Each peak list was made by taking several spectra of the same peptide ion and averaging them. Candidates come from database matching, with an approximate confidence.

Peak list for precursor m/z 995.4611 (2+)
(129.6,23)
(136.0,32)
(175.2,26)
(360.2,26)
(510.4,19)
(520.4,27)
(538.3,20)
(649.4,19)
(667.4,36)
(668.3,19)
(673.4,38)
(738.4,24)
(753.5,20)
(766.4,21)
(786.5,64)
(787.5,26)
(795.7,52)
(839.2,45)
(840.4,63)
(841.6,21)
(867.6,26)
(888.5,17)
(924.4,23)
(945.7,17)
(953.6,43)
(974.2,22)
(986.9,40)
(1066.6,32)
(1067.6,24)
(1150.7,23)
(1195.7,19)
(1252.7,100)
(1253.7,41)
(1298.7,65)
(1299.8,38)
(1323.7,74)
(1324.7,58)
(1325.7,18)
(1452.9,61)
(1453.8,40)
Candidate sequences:
- TPDSHEAGELLSTYEGQR | 99%
Modifications: none | Elemental formula: C83H128N24O33 | Calculated monoisotopic mass: 1988.9076 Da | Matched intensity: 73%
Fragment assignments: 1252.7 y11, 1323.7 y12, 840.4 y7, 1452.9 y13, 1324.7 y12 iso1, 795.7 y14^2, 839.2 y15^2, 953.6 y8, 1253.7 y11 iso1, 986.9 p-H2O^2, 1453.8 y13 iso1, 667.4 b6, 136.0 imm Y, 1066.6 y9, 520.4 b5-H2O, 175.2 y1, 360.2 y3, 738.4 b7, 1067.6 y9 iso1, 924.4 b9, 1150.7 b11, 841.6 y7 iso1, 753.5 y6, 538.3 b5, 649.4 b6-H2O, 510.4 a5, 668.3 b6 iso1, 1195.7 y10

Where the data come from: Sample: Zea mays. Method used for fragmentation: HCD. Expect fragment mass errors of up to 0.5 m/z.